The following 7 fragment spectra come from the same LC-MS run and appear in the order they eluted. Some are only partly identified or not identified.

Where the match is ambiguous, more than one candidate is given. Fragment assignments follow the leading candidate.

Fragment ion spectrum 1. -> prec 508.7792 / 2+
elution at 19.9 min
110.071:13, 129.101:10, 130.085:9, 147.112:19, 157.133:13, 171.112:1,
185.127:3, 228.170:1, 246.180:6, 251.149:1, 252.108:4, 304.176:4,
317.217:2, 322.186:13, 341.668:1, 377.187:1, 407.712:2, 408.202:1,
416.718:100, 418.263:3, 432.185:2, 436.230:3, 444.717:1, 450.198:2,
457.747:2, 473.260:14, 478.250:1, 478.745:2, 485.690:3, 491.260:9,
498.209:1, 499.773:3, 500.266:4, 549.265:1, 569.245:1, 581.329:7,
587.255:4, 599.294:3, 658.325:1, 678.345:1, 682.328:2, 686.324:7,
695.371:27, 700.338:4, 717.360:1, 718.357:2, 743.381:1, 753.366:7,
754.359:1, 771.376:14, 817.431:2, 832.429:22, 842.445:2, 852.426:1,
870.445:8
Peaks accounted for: 147.112 [y1 +K], 246.180 [y2 +V], 317.217 [y3 +A], 418.263 [y4 +T], 581.329 [y5 +Y], 695.371 [y6 +N], 832.429 [y7 +H], 416.718 [y7++], 473.260 [y8++ +L], 185.127 [b2 +AL], 322.186 [b3 +H], 436.230 [b4 +N], 599.294 [b5 +Y], 700.338 [b6 +T], 771.376 [b7 +A], 870.445 [b8 +V], 129.101 [y1-H2O], 130.085 [y1-NH3], 228.170 [y2-H2O], 678.345 [y6-NH3], 407.712 [y7-H2O++], 408.202 [y7-NH3++], 304.176 [b3-H2O], 682.328 [b6-H2O], 341.668 [b6-H2O++], 753.366 [b7-H2O], 377.187 [b7-H2O++], 852.426 [b8-H2O], 157.133 [a2], 743.381 [a7], 842.445 [a8], 499.773 [parent-H2O++], 500.266 [parent-NH3++], 171.112 [int. AV], 251.149 [int. LH], 252.108 [int. HN], 450.198 [int. NYTA], 110.071 [immonium H]
Sequence: ALHNYTAVK
Match probability: 99%

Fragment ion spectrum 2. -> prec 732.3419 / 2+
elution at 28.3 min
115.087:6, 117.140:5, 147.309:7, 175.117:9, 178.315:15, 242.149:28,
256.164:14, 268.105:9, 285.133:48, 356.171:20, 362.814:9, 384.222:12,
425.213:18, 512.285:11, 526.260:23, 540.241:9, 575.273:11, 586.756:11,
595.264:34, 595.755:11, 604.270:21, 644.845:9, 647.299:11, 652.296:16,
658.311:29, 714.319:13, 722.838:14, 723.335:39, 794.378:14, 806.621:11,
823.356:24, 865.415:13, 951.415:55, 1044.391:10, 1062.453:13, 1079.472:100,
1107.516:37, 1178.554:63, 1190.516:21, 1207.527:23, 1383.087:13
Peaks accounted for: 175.117 [y1 +R], 794.378 [y7], 865.415 [y8 +A], 1107.516 [y10 +NQ], 1178.554 [y11 +A], 658.311 [y12++ +H], 285.133 [b2 +FH], 356.171 [b3 +A], 722.838 [parent-H2O++], 723.335 [parent-NH3++]
Sequence: FHANQAFSQEAGR at M+1
Match probability: 99%

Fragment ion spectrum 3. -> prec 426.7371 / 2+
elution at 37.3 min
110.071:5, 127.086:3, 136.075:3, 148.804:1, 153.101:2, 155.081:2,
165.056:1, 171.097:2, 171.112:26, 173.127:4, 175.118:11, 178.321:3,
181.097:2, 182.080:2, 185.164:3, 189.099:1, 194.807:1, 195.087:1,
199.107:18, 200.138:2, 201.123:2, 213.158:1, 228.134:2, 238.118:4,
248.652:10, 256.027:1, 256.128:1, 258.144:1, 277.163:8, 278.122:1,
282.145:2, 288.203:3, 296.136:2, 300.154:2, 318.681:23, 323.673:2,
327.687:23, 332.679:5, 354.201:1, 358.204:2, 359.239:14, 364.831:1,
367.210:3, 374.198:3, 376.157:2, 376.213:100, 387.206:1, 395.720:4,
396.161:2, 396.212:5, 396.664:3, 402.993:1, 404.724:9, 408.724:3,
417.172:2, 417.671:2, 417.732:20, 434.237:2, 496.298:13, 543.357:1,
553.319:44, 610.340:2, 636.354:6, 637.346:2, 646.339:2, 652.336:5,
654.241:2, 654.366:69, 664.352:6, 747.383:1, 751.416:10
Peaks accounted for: 175.118 [y1 +R], 288.203 [y2 +L], 359.239 [y3 +A], 496.298 [y4 +H], 248.652 [y4++], 553.319 [y5 +G], 277.163 [y5++], 654.366 [y6 +T], 327.687 [y6++], 751.416 [y7 +P], 376.213 [y7++], 199.107 [b2 +TP], 300.154 [b3 +T], 636.354 [y6-H2O], 637.346 [y6-NH3], 318.681 [y6-H2O++], 367.210 [y7-H2O++], 181.097 [b2-H2O], 282.145 [b3-H2O], 171.112 [a2], 417.732 [parent-H2O++], 195.087 [int. GH], 238.118 [int. PTG-H2O], 256.128 [int. PTG], 278.122 [int. TGH-H2O], 296.136 [int. TGH], 110.071 [immonium H]
Sequence: TPTGHALR
Match probability: 99%

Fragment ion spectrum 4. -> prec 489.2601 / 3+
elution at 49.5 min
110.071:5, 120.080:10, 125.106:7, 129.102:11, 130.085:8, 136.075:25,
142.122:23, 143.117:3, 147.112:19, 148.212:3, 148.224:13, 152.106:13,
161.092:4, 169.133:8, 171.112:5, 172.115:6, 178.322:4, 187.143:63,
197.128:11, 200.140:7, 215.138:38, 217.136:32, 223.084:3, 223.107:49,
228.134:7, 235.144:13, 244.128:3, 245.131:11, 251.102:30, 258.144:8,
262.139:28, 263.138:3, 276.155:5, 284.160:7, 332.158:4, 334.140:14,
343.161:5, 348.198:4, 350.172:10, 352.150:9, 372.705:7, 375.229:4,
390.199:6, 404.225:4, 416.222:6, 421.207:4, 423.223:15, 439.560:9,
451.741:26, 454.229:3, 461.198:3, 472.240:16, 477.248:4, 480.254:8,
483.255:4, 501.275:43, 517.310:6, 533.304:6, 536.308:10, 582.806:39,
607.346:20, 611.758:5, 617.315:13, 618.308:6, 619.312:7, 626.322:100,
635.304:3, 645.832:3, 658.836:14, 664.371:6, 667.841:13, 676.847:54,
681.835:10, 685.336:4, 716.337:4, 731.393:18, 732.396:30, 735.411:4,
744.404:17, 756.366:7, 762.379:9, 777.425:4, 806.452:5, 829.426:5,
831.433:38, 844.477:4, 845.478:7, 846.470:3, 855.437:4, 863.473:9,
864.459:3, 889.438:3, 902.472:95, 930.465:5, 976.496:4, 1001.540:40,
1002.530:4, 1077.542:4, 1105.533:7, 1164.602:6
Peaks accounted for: 147.112 [y1 +K], 276.155 [y2 +E], 423.223 [y3 +F], 536.308 [y4 +L], 607.346 [y5 +A], 744.404 [y6 +H], 372.705 [y6++], 831.433 [y7 +S], 416.222 [y7++], 902.472 [y8 +A], 451.741 [y8++], 1001.540 [y9 +V], 501.275 [y9++], 1164.602 [y10 +Y], 582.806 [y10++], 626.322 [y11++ +S], 676.847 [y12++ +T], 215.138 [b2 +LT], 930.465 [b9], 129.102 [y1-H2O], 130.085 [y1-NH3], 258.144 [y2-H2O], 617.315 [y11-H2O++], 667.841 [y12-H2O++], 197.128 [b2-H2O], 284.160 [b3-H2O], 187.143 [a2], 483.255 [parent-H2O+++], 143.117 [int. VA-CO], 171.112 [int. VA], 223.107 [int. SY-CO], 235.144 [int. YV-CO], 251.102 [int. SY], 263.138 [int. YV], 332.158 [int. SYV-H2O], 334.140 [int. TSY-H2O], 350.172 [int. SYV], 352.150 [int. TSY], 390.199 [int. LFE], 421.207 [int. SYVA], 110.071 [immonium H], 120.080 [immonium F], 136.075 [immonium Y]
Sequence: LTSYVASHALFEK
Match probability: 99%

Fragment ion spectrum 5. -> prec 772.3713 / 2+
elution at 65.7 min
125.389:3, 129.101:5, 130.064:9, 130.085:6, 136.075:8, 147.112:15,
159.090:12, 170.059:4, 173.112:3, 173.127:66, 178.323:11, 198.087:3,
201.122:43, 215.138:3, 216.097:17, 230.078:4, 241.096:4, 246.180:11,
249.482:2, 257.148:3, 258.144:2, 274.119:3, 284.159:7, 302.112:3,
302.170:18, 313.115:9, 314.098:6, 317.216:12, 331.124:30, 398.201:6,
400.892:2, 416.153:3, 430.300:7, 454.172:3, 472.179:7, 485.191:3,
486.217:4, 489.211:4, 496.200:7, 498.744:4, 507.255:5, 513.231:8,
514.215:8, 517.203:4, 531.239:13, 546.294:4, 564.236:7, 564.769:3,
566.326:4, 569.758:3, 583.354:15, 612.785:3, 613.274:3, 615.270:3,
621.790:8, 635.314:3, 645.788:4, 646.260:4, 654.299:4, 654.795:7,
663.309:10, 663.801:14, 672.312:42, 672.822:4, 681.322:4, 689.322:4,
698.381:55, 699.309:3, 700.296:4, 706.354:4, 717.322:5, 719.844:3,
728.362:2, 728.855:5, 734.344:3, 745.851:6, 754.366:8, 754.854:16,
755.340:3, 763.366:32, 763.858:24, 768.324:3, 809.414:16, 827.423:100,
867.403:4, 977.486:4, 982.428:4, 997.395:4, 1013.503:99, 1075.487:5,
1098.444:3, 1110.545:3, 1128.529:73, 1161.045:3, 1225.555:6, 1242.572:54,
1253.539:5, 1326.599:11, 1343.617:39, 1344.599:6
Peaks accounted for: 147.112 [y1 +K], 246.180 [y2 +V], 317.216 [y3 +A], 430.300 [y4 +L], 583.354 [y5 +H(ox)], 698.381 [y6 +D], 827.423 [y7 +E], 1013.503 [y8 +W], 507.255 [y8++], 1128.529 [y9 +D], 564.769 [y9++], 1242.572 [y10 +N], 621.790 [y10++], 1343.617 [y11 +T], 672.312 [y11++], 728.855 [y12++ +L], 201.122 [b2 +SL], 302.170 [b3 +T], 531.239 [b5 +ND], 717.322 [b6 +W], 129.101 [y1-H2O], 130.085 [y1-NH3], 566.326 [y5-NH3], 809.414 [y7-H2O], 498.744 [y8-NH3++], 1225.555 [y10-NH3], 612.785 [y10-H2O++], 613.274 [y10-NH3++], 1326.599 [y11-NH3], 663.309 [y11-H2O++], 663.801 [y11-NH3++], 719.844 [y12-H2O++], 284.159 [b3-H2O], 398.201 [b4-H2O], 513.231 [b5-H2O], 514.215 [b5-NH3], 700.296 [b6-NH3], 173.127 [a2], 689.322 [a6], 763.366 [parent-H2O++], 763.858 [parent-NH3++], 198.087 [int. TN-H2O], 215.138 [int. LT], 216.097 [int. TN], 230.078 [int. ND], 274.119 [int. DW-CO], 302.112 [int. DW], 313.115 [int. TND-H2O], 331.124 [int. TND], 416.153 [int. NDW], 517.203 [int. TNDW], 159.090 [immonium W]
Sequence: SLTNDWEDH(ox)LAVK
Match probability: 75%

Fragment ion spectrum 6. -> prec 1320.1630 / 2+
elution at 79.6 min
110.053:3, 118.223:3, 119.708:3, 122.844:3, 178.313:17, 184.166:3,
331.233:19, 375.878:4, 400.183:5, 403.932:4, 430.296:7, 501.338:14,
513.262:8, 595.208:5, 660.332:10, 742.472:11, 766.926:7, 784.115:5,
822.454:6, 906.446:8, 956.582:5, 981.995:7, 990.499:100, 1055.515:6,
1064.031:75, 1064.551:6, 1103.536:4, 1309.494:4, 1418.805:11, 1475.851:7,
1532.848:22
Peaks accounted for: 331.233 [y3 +ALK], 430.296 [y4 +V], 501.338 [y5 +A], 742.472 [y8 +AAV], 1418.805 [y14], 1532.848 [y16 +GG], 766.926 [y16++], 906.446 [y18++ +C(triox)Q], 990.499 [y20++ +PA], 1064.031 [y21++ +F], 513.262 [b5], 660.332 [b6 +F], 1055.515 [y21-NH3++], 400.183 [int. NDAV]
Sequence: INDAVFPAC(triox)QGGPHNNTIAAVAVALK
Match probability: 40%

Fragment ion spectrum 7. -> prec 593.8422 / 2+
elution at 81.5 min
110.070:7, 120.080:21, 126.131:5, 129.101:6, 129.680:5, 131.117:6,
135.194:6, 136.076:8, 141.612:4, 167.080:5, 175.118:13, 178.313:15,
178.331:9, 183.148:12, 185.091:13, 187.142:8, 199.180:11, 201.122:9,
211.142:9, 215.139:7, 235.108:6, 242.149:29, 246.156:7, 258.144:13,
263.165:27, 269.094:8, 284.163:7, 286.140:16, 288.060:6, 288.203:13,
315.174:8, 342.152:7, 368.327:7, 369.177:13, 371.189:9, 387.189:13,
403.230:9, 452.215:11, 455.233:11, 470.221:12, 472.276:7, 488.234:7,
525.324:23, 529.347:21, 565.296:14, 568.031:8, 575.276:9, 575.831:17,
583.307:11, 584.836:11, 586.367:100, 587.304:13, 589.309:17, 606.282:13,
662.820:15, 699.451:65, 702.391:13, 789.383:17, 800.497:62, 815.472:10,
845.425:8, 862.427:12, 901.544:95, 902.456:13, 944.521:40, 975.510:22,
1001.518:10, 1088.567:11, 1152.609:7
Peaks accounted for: 175.118 [y1 +R], 246.156 [y2 +A], 529.347 [y5 +GLI], 586.367 [y6 +G], 699.451 [y7 +L], 800.497 [y8 +T], 901.544 [y9 +T], 286.140 [b3 +N(deam)GI], 387.189 [b4 +T], 488.234 [b5 +T], 369.177 [b4-H2O], 470.221 [b5-H2O], 583.307 [b6-H2O], 258.144 [a3], 584.836 [parent-H2O++], 215.139 [int. IT]
Sequence: N(deam)GITTLGGLIAR
Match probability: 99%

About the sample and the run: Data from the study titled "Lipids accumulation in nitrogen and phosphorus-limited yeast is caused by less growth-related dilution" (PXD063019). Species listed for the study: Yarrowia lipolytica and Rhodotorula toruloides. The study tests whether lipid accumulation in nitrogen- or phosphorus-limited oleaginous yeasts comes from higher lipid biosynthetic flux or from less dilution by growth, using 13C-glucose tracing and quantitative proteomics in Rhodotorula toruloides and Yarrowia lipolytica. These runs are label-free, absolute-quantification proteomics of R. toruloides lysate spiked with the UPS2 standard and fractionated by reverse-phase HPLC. The sample: strain: IFO0880; material: cells; method: label-free data-dependent acquisition, Orbitrap Fusion Lumos. Cleavage enzyme: trypsin. Frag. method: HCD.